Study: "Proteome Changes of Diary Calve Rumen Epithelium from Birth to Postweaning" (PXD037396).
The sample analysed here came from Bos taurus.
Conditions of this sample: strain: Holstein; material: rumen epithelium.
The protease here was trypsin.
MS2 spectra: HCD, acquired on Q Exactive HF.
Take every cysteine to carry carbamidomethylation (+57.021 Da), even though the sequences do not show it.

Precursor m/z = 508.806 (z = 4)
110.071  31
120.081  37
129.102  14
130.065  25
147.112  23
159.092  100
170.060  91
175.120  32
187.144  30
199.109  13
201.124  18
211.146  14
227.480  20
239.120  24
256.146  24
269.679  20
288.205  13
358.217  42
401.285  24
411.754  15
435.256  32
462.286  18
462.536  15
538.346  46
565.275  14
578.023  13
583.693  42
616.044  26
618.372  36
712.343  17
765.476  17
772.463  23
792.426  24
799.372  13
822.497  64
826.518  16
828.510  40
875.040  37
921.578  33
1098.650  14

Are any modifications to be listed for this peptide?
No.

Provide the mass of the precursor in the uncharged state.
Computed: 2031.195 Da. Method: (m/z − 1.00728) × 4.

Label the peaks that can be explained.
[(159.092, "W immonium"), (822.497, "y7"), (538.346, "y4"), (583.693, "y16^3+"), (875.040, "y16^2+"), (618.372, "int PGPRPL"), (921.578, "y8"), (175.120, "y1"), (110.071, "H immonium"), (616.044, "y17^3+"), (401.285, "y3"), (256.146, "a2"), (269.679, "y4^2+"), (462.286, "y17^4+"), (765.476, "y6"), (826.518, "y15^2+"), (411.754, "y7^2+"), (462.536, "y17^4+ isotope"), (211.146, "int PL"), (288.205, "y2")]

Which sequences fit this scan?
WPPGPRPLPLVGNLHLLR
Confidence in the match: 0.99